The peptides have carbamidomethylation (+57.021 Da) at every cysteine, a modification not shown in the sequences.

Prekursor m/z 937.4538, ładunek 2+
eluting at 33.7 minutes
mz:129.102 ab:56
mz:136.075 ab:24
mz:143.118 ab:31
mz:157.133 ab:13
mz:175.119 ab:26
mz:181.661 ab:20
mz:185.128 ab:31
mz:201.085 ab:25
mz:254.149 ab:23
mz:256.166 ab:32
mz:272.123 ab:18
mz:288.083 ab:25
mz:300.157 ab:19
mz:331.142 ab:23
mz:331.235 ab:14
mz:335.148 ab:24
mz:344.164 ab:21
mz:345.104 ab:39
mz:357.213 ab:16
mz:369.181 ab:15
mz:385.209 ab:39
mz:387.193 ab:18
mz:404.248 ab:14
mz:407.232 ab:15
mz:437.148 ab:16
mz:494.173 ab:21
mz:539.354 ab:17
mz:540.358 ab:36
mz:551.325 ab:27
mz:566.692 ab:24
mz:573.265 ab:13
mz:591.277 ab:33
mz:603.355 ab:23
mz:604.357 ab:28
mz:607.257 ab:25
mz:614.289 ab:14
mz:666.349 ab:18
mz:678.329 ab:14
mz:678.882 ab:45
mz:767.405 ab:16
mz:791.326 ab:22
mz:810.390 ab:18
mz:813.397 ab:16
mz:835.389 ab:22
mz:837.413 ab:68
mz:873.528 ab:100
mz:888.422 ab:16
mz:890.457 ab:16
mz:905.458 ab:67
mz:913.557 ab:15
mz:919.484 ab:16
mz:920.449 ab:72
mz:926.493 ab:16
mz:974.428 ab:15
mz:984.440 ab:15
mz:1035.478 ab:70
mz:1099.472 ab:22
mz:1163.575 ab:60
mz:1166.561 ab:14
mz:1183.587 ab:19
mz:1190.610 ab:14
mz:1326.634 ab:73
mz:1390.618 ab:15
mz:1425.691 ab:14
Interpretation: LAAEVYKDM[+15.9949]PETSFTR
Posterior probability: 0.99
Other possibilities: none in contention
Mods: oxidation on M9
Formula: C82H128N20O28S
Monoisotopic mass: 1872.8928 Da
Intensity explained: 39%
Observed mass: 1872.893 Da
Interpreted peaks: y11-CH4SO (1326.634); y8-CH4SO (920.449); y9-CH4SO (1035.478); y7 (837.413); precursor-CH4SO 2+ (905.458); y10-CH4SO (1163.575); b4 (385.209); b3 (256.166); b2 (185.128); y1 (175.119); Imm-Y (136.075); y9 (1099.472); b8 (890.457); a4 (357.213); y8 (984.440); y11 (1390.618); y12-CH4SO (1425.691); y10 2+ (614.289); a2 (157.133)

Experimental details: This one is from Mus musculus. Sample conditions: material: keratinocytes; genotype: Cre-inducible TurboID-MAP3K1 transgenic. Protein cleavage by trypsin. Spectra were recorded on Orbitrap Eclipse using HCD fragmentation.